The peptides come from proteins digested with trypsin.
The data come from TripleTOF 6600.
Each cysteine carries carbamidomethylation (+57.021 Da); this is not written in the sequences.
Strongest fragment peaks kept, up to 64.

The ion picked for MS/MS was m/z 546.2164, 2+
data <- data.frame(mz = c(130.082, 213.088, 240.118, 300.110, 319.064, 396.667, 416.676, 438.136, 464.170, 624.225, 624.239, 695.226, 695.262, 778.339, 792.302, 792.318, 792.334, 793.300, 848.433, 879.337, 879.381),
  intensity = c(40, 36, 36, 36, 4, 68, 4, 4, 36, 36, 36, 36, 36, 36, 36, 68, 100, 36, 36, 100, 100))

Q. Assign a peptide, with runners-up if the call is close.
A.
1) DPSPACCER, very strong

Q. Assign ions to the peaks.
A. y4 at 624.23, y5 at 695.26, y6 at 792.32, y6++ at 396.67, y7 at 879.34, b2 at 213.09

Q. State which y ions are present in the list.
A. y4, y5, y6 and y7.